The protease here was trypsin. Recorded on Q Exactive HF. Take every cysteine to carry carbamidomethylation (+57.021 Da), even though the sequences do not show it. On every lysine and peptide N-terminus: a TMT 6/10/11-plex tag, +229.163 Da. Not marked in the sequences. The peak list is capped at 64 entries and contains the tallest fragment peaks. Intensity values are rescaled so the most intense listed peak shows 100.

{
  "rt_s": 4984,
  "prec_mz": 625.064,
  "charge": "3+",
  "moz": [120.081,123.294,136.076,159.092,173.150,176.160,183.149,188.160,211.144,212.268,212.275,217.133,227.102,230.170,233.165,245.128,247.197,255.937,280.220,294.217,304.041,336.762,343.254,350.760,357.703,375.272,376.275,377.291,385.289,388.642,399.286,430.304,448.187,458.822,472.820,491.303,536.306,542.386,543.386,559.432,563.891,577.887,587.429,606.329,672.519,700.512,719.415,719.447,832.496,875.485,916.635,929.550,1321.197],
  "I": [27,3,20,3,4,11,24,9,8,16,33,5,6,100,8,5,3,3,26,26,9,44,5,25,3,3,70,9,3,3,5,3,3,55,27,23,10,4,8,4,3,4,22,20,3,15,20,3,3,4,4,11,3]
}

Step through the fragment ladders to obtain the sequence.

Since the precursor at m/z 625.064 has charge 3+, its neutral mass is 1872.170 Da.

Starting from water plus a proton (19.018), the y series reads from the C-terminus:
y1 376.275: +357.257 = K(+229.16)
y2 491.303: +115.028 = D
y3 606.329: +115.026 = D
y4 719.415: +113.086 = L/I
y5 832.496: +113.081 = L/I
y6 929.550: +97.054 = P
MH+ - last y ion: 943.63 = a gap of unknown composition

Series: b; read from: N-terminus; start: a proton (1.007):
b1 587.429: +586.422 = K(+229.16) with the terminal +229.16
b2 700.512: +113.083 = L/I

Given the precursor mass, the b ion at 700.512 and the y ion at 929.550 break bonds that are 244.12 apart: a gap that could be F + P, or L/I + M

Sequence with mass gaps: KL<gap 244.12>PLLDDK. I and L are not distinguished.

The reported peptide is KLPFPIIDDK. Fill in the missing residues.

244.12 = PF (calculated 244.121)
Total: 1872.169 Da calculated, 1872.170 Da from the precursor.

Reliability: firm, 99%
Labelled peaks:
120.081,imm F
230.170,intact tag
294.217,b1^2
350.760,b2^2
376.275,y1
399.286,b3^2
472.820,b4^2
491.303,y2
559.432,a1
577.887,b6^2
587.429,b1
606.329,y3
672.519,a2
700.512,b2
719.415,y4
832.496,y5
929.550,y6